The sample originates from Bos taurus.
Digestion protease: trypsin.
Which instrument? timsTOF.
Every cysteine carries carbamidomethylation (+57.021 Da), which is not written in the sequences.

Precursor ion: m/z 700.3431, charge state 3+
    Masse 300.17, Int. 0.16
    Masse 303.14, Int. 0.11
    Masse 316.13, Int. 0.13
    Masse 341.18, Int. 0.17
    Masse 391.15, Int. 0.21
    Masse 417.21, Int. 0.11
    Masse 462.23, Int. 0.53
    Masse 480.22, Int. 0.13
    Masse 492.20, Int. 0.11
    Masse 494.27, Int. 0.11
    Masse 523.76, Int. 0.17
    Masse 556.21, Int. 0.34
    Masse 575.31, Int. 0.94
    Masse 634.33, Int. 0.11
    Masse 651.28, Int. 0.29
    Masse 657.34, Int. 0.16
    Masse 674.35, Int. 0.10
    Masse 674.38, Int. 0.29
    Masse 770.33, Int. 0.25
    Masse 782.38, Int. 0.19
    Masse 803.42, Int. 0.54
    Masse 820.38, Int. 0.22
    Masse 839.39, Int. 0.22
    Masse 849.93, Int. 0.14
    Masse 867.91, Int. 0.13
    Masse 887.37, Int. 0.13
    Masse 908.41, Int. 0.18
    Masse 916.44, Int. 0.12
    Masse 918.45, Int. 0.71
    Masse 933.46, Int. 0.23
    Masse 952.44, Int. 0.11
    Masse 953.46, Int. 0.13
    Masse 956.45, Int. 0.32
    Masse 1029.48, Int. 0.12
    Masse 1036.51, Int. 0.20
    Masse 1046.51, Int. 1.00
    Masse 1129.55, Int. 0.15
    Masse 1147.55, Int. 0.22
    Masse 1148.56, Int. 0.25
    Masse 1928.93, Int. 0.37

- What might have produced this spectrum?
  * AVIGSTYM(ox)LTQDEVLWEK (99%)

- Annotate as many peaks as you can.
  300.17 [internal LW], 316.13 [internal WE], 462.23 [y3], 523.76 [y8++], 575.31 [y4], 657.34 [y5-NH3], 674.35 [b7-H2O], 674.38 [y5], 803.42 [y6], 839.39 [b8], 908.41 [y15++], 918.45 [y7], 956.45 [y16-NH3++], 1029.48 [y8-NH3], 1046.51 [y8], 1129.55 [y9-H2O], 1147.55 [y9], 1148.56 [y9 iso1], 1928.93 [y16]

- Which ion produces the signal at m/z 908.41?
  Peak at m/z 908.41, assigned y15++: the last 15 residues (GSTYMLTQDEVLWEK), charge 2+.

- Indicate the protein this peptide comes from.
  Major vault protein (MVP, Q3SYU9), residues 400 to 417.

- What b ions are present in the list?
  b8.

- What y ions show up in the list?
  y3, y4, y5, y6, y7, y8, y9, y15 and y16.